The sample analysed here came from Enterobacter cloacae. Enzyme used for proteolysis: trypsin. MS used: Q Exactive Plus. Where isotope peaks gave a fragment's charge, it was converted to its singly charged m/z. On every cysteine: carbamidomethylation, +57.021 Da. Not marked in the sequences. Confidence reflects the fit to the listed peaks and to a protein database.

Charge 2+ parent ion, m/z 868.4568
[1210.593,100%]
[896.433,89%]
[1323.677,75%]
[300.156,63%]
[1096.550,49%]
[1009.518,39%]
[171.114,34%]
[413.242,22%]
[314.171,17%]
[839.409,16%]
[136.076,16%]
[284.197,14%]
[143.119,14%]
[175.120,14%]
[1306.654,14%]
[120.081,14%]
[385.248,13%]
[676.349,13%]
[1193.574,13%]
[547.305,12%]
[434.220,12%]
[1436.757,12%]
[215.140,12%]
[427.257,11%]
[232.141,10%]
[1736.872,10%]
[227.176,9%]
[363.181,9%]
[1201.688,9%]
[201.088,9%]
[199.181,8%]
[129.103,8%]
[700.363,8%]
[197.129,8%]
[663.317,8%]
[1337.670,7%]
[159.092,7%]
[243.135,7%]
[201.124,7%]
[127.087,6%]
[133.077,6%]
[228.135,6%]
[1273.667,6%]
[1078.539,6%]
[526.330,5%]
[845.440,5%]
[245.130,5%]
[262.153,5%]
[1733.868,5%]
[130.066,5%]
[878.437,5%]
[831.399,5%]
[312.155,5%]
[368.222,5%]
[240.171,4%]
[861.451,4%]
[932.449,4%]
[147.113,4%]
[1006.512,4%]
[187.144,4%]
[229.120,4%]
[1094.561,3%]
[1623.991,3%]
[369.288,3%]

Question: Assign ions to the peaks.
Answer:
y1 +R 175.120
y2 +G 232.141
y3 +M 363.181
y4 +A 434.220
y5 +L 547.305
y6 +E 676.349
y7 +Y 839.409
y8 +G 896.433
y9 +L 1009.518
y10 +S 1096.550
y11 +N 1210.593
y12 +L 1323.677
y13 +I 1436.757
b2 +VA 171.114
b3 +E 300.156
b4 +I 413.242
b5 +L 526.330
y10-H2O 1078.539
y11-NH3 1193.574
y12-NH3 1306.654
a2 143.119
a4 385.248
int. IL-CO 199.181
int. AE 201.088
int. SL 201.124
int. EI-CO 215.140
int. IL 227.176
int. LN 228.135
int. EI 243.135
int. AEI 314.171
int. AEIL 427.257
Y immonium 136.076

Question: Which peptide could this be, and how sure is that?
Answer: VAEILNSLGYELAMGR
Estimated probability: 99%